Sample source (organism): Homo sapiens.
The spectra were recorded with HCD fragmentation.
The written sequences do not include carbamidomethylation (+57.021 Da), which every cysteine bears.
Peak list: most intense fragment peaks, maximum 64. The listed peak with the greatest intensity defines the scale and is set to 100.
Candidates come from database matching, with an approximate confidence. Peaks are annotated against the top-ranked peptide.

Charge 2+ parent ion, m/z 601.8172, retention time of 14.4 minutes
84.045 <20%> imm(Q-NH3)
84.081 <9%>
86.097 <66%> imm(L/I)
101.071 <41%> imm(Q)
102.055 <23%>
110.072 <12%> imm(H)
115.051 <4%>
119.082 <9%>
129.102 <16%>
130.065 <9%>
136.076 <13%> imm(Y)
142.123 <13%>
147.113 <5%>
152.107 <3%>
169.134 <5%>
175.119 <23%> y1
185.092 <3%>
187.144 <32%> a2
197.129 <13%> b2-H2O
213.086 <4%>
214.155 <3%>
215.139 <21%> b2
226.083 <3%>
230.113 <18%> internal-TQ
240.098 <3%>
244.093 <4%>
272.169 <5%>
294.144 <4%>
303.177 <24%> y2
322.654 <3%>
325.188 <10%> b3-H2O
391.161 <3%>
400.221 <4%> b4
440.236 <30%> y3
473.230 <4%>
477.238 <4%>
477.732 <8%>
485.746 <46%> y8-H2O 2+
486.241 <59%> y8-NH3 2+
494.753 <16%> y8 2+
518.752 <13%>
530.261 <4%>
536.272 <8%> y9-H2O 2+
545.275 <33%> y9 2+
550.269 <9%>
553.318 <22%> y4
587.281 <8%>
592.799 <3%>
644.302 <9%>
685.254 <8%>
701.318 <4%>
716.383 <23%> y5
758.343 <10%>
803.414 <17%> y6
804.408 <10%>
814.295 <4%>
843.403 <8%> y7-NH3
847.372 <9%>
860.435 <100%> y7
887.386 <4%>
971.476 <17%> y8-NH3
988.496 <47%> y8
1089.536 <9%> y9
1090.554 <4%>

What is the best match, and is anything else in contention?
  LTQGSYLHQR (prob. 99%)

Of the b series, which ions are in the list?
b2 and b4.

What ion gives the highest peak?
The peak at m/z 860.435 belongs to y7, i.e. the last 7 residues (GSYLHQR), charge 1+.

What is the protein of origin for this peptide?
Telomere length regulation protein TEL2 homolog (TELO2, Q9Y4R8), residues 241 to 250.